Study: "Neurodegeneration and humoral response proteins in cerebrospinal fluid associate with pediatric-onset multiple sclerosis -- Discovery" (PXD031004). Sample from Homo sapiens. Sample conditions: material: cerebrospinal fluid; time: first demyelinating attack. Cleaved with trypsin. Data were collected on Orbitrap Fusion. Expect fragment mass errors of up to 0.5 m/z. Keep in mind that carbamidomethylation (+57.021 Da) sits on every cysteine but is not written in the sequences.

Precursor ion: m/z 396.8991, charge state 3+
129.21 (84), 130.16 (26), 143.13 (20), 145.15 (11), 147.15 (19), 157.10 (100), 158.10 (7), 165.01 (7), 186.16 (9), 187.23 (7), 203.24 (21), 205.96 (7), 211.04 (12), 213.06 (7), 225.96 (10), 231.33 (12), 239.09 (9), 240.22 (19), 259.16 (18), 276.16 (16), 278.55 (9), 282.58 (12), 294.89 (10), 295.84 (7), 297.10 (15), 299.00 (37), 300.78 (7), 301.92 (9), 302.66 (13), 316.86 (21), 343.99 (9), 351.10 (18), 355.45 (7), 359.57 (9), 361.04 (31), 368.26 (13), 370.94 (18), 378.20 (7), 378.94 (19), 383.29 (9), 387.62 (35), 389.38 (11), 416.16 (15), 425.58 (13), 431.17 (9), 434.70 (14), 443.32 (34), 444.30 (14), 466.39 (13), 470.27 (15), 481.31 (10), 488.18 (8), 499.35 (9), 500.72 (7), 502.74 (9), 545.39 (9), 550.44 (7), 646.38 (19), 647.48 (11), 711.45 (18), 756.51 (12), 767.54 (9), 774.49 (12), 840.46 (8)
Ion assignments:
| m/z | ion |
|---|---|
| 147.15 | y1 +K |
| 276.16 | y2 +E |
| 389.38 | y3 +I |
| 646.38 | y5 +EK |
| 774.49 | y6 +K |
| 387.62 | y6^2+ |
| 502.74 | y8^2+ +TE |
| 129.21 | y1-H2O |
| 499.35 | y4-H2O |
| 443.32 | y7-H2O^2+ |
| 550.44 | y9-H2O^2+ |
| 157.10 | a2 |
Shortlist: {"AITEKEKIEK": "very high"}
Modifications: none
Elemental formula: C52H93N13O18
Monoisotopic mass: 1187.6762 Da
Precursor error: -0.6 ppm
Matched intensity: 35%
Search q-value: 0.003
Protein match: Secretogranin-3 (SCG3, Q8WXD2)
Protein positions: 80-89
Protein's organism: Homo sapiens
Precursor neutral mass: 1187.675 Da
Stretches of unproven order: A1-I2, T3-E4, E6-K7